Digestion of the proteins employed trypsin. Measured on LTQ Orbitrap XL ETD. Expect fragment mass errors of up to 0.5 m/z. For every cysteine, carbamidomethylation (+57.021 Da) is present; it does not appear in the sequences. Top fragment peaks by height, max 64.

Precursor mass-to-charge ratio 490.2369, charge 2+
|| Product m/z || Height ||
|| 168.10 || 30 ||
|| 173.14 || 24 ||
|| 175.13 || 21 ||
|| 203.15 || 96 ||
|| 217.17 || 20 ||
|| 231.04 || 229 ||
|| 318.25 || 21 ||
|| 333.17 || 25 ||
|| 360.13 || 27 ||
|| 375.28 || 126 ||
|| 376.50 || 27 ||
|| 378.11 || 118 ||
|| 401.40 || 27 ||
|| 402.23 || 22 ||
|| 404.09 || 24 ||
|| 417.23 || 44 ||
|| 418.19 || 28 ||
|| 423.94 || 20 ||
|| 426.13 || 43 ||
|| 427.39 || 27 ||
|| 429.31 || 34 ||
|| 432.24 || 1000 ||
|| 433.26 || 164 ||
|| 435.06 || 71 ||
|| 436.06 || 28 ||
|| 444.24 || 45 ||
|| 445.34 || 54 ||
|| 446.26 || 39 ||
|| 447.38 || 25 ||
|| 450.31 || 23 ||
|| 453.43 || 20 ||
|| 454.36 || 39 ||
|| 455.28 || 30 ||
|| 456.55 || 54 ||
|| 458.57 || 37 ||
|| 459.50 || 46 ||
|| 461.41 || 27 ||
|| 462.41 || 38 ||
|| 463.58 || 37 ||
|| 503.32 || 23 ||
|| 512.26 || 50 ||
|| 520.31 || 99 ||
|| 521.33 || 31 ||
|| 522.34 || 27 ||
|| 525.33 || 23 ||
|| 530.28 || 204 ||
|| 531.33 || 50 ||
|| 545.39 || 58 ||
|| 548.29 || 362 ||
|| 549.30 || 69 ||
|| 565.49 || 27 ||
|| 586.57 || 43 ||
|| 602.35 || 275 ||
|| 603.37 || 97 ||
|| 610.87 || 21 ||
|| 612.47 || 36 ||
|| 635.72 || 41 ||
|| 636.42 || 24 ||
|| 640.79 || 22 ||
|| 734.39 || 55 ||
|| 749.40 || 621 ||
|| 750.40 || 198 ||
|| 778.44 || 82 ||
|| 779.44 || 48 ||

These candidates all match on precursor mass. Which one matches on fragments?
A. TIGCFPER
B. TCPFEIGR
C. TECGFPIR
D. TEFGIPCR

Answer: D
Ion types: b and y; matched: 4 for A, 3 for B, 4 for C and 10 for D.

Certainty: 99%
Peaks accounted for:
175.13,y1 +R
432.24,y3 +PC
545.39,y4 +I
602.35,y5 +G
749.40,y6 +F
375.28,y6^2+
231.04,b2 +TE
378.11,b3 +F
548.29,b5 +GI
360.13,b3-H2O
417.23,b4-H2O
530.28,b5-H2O
203.15,a2
520.31,a5
433.26,y3 isotope
531.33,b5-H2O isotope
549.30,b5 isotope
603.37,y5 isotope
750.40,y6 isotope